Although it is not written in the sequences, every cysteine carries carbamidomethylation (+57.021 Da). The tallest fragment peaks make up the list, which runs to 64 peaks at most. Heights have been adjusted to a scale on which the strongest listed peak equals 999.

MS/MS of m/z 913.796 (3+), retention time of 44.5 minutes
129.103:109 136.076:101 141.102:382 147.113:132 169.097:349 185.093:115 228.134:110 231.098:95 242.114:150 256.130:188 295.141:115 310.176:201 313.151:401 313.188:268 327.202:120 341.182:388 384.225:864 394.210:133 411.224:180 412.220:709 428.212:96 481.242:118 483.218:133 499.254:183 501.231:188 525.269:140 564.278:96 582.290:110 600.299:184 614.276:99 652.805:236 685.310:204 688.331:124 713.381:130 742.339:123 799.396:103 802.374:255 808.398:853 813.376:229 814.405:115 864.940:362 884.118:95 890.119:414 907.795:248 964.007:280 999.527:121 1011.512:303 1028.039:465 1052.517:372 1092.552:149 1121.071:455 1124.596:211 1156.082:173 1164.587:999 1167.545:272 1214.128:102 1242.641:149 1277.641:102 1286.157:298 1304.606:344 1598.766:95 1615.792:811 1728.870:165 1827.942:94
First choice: APSGVSGEGAVVLPTIHDHINYNTYK
Confidence: 99%
Not ruled out: -
From protein: Leucine-rich repeat-containing protein 4 (LRRC4, Q9HBW1)
Position in protein: 586-611
Measured neutral mass: 2738.366 Da
Order taken from the database: P14-I16, H19-I20
Peak labels: 129.103 is y(1)-18, 136.076 is immonium Y, 141.102 is a(2), 147.113 is y(1), 169.097 is b(2), 185.093 is int PS, 228.134 is a(3), 242.114 is int PSG, 256.130 is b(3), 295.141 is b(4)-18, 310.176 is y(2), 313.151 is b(4), 327.202 is int GAVV, 341.182 is int PSGV, 384.225 is a(5), 394.210 is b(5)-18, 411.224 is y(3), 412.220 is b(5), 428.212 is int PSGVS, 481.242 is b(6)-18, 499.254 is b(6), 525.269 is y(4), 564.278 is int PTIHD, 652.805 is y(10)^2, 685.310 is b(8), 688.331 is y(5), 742.339 is b(9), 799.396 is y(13)-18^2, 802.374 is y(6), 808.398 is y(13)^2, 813.376 is b(10), 864.940 is y(14)^2, 890.119 is y(25)^3, 907.795 is parent-18^3, 964.007 is y(16)^2, 999.527 is y(17)^2, 1011.512 is b(12), 1028.039 is y(18)^2, 1052.517 is y(8), 1092.552 is y(19)^2, 1121.071 is y(20)^2, 1124.596 is b(13), 1156.082 is b(23)-18^2, 1164.587 is y(21)^2, 1167.545 is y(9), 1214.128 is y(22)^2, 1242.641 is y(23)^2, 1277.641 is y(24)-17^2, 1286.157 is y(24)^2, 1304.606 is y(10), 1598.766 is y(13)-17, 1615.792 is y(13), 1728.870 is y(14), 1827.942 is y(15)

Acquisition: The sample derives from Homo sapiens. Ion dissociation was performed by HCD.